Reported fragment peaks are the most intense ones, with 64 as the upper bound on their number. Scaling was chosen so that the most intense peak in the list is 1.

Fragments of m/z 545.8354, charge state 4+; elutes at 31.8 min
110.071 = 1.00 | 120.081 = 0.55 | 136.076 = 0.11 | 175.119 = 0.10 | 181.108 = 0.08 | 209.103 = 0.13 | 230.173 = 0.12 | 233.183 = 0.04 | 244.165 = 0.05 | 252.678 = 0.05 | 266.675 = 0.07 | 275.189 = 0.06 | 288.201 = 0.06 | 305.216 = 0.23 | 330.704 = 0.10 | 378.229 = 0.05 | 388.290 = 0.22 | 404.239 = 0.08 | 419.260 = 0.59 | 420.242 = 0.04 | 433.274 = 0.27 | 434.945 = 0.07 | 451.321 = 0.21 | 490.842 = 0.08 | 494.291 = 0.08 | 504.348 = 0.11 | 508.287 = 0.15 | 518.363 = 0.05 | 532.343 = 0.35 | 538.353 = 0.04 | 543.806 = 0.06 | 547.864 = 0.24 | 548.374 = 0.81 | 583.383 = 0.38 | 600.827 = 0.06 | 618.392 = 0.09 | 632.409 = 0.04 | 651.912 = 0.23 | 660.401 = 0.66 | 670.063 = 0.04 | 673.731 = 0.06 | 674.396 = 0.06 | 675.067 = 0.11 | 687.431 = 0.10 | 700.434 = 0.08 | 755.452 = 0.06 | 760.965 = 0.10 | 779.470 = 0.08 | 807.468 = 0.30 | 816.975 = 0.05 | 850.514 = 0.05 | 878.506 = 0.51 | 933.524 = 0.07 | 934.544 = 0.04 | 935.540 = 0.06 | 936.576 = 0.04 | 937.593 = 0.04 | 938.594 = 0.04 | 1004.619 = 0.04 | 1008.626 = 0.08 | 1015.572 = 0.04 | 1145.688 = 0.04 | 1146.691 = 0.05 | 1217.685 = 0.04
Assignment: (+304.21)-NIQFAHANK(+304.21)PK(+304.21), near certain
Modifications: a TMTpro tag on the N-terminus, a TMTpro tag on K9 and a TMTpro tag on K11
Formula: C81[13C]21H165N21[15N]6O24
Calculated mass: 2179.3047 Da
Bond coverage: 10 of 10
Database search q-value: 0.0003
Observed mass: 2179.312 Da
Residues the ladder does not order: none
Fragment assignments: imm. H at 110.071, y2 at 548.374, b3 at 660.401, b1 at 419.260, imm. F at 120.081, b5 at 878.506, y5(2+) at 583.383, b2 at 532.343, b4 at 807.468, y4(2+) at 547.864, y6(2+) at 651.912, cleaved tag at 305.216, y1 at 451.321, b6(2+) at 508.287, int AH at 209.103, a2 at 504.348, y7(2+) at 687.431, y8(2+) at 760.965, int ANK(+304.21) at 618.392, y3(2+) at 490.842, int AH-CO at 181.108, a4 at 779.470, y6(3+) at 434.945, b8(2+) at 600.827, b7(2+) at 543.806, int HANK(+304.21) at 755.452, b9(2+) at 816.975, a5 at 850.514, a3 at 632.409, b6 at 1015.572

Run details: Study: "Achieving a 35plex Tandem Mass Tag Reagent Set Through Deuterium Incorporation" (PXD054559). Species sampled: Homo sapiens. Conditions of this sample: material: cells. Digestion of the proteins employed trypsin. The technique used to fragment the peptides was HCD.